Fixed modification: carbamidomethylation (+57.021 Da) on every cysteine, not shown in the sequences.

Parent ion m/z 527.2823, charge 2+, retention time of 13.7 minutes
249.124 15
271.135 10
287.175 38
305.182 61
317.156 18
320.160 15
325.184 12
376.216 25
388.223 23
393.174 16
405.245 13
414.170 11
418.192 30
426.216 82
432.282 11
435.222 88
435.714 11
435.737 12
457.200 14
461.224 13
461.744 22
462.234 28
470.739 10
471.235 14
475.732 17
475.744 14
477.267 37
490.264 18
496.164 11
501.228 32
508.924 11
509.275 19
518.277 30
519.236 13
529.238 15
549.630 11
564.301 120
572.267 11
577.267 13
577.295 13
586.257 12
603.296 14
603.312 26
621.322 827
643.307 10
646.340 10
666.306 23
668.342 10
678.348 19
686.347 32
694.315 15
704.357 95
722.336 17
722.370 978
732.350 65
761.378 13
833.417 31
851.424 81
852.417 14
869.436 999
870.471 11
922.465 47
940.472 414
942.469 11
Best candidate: LAFTGSTATGK, low; alternatively IAFTGSTATGK, low
The I/L forms fit the peaks equally well.
Observed mass: 1052.550 Da
Matched peaks for the first candidate: {"305.182": "y3", "376.216": "y4", "477.267": "y5", "564.301": "y6", "621.322": "y7", "722.370": "y8", "869.436": "y9", "435.222": "y9++", "940.472": "y10", "470.739": "y10++", "490.264": "b5", "577.295": "b6", "678.348": "b7", "287.175": "y3-H2O", "603.312": "y7-H2O", "704.357": "y8-H2O", "851.424": "y9-H2O", "852.417": "y9-NH3", "426.216": "y9-H2O++", "922.465": "y10-H2O", "461.744": "y10-H2O++", "462.234": "y10-NH3++", "518.277": "p-H2O++", "249.124": "int(FT)", "320.160": "int(AFT)", "393.174": "int(FTGS)"}

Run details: The study's record names Pichia kudriavzevii and Pichia kluyveri. The sample: material: cells from culture; treatment: mono-culture. The enzyme used for digestion was trypsin. Recorded on timsTOF Pro.